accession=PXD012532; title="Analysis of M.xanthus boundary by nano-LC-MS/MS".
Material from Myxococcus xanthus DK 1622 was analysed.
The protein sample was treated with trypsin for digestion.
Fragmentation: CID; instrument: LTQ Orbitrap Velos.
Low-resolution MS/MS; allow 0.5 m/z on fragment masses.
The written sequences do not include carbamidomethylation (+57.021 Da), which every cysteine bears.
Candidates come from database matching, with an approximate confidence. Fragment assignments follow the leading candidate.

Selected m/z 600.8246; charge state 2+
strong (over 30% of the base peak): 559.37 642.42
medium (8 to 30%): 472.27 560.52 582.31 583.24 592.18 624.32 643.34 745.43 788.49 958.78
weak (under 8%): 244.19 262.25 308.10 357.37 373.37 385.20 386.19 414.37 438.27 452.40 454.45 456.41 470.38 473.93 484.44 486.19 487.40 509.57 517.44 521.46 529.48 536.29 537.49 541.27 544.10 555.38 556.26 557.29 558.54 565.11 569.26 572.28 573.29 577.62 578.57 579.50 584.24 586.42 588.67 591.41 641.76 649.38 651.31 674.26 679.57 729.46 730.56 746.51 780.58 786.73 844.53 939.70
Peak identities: y2-H2O+ (244.19), y2+ (262.25), b4+ (357.37), b5-H2O+ (438.27), b5+ (456.41), y4+ (472.27), y5+ (559.37), y5+ M+1 (560.52), parent-H2O++ (592.18), b6-H2O+ (624.32), b6+ (642.42), b6+ M+1 (643.34), b7+ (729.46), y6+ (745.43), y6+ M+1 (746.51), y7+ (844.53), b9+ (939.70)
ID: VGTVVWSPLGW
ID confidence: 99%
Chemical formula: C59H85N13O14
Theoretical neutral mass: 1199.6339 Da
Share of listed intensity explained: 58%
Cleavages seen: 5 of 10
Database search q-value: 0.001
From protein: Oxidoreductase, aldo/keto reductase family (MXAN_7043, Q1CWR7)
Position in protein: 209-219
Precursor neutral mass: 1199.635 Da
Cleavage: one end was not made by the enzyme
Stretches of unproven order: V1-V4, P8-L9, G10-W11